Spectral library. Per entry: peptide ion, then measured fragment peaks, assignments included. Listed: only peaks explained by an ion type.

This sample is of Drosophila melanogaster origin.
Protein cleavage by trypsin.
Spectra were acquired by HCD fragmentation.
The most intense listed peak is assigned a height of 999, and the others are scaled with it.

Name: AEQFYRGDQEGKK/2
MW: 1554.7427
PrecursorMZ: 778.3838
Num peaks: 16
101.0718 192 imm(Q)
129.1030 999 y(1)-H2O
130.0871 190 y(1)-NH3
147.1134 497 y(1)
173.0932 265 a(2)
186.1249 357 internal-GK
201.0886 206 b(2)
329.1474 387 b(3)
332.2303 313 y(3)
589.3331 208 y(5)
769.8748 194 parent-NH3 2+
967.4299 497 b(8)
1095.4969 299 b(9)
1224.5353 725 b(10)
1281.5520 320 b(11)
1409.6504 356 b(12)
How sure: 0.99

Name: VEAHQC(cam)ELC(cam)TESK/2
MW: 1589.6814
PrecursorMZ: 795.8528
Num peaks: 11
110.0720 999 imm(H)
129.1028 545 y(1)-H2O
147.1137 605 y(1)
234.1460 815 y(2)
409.2214 415 a(4)
437.2145 450 b(4)
565.2734 471 b(5)
646.2834 425 y(10) 2+
967.4286 743 b(8)
1026.4327 793 y(8)
1154.4855 607 y(9)
How sure: 0.99